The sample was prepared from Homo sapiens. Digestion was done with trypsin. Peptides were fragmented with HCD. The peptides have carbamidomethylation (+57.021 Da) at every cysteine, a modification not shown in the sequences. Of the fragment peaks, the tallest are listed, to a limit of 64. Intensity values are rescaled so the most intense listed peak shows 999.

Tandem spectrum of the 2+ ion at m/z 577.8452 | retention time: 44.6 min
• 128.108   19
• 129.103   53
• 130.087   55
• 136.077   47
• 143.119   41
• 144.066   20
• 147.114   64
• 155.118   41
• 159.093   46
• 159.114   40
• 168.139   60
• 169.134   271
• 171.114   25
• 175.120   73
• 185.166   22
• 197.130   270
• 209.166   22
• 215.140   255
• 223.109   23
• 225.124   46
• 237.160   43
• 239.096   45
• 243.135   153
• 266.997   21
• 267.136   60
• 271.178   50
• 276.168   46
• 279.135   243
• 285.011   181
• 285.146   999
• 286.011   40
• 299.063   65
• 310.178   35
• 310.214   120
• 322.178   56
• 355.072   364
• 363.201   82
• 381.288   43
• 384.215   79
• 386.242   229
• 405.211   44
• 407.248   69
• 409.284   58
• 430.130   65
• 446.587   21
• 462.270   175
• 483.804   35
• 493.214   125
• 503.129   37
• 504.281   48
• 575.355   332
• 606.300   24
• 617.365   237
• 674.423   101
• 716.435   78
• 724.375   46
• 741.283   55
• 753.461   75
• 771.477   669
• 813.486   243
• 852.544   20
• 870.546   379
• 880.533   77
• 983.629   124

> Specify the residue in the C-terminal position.
That is arginine (R).

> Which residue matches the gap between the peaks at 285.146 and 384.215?
The observed gap, 99.069, agrees with the residue mass of valine (V), 99.068.

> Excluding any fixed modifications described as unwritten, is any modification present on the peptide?
Yes, this peptide carries acetylation on the N-terminus.

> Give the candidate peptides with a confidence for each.
[Acetyl]-EIVPVLVSTR
Probability correct: 99%

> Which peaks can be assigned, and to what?
175.120,y1
276.168,y2
363.201,y3
462.270,y4
575.355,y5
674.423,y6
771.477,y7
386.242,y7++
870.546,y8
983.629,y9
285.146,b2
384.215,b3
753.461,y7-H2O
483.804,y9-NH3++
267.136,b2-H2O
144.066,a1
169.134,int(VP-CO)
197.130,int(VP)
310.214,int(IVP)
409.284,int(IVPV)

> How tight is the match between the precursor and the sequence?
That is an error of +4.5 ppm, since the calculated m/z is 577.8426.

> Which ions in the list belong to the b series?
b2 and b3.

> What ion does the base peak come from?
What appears at m/z 285.146 is b2, namely the first 2 residues (EI), charge 1+.

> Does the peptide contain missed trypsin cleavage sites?
No missed sites.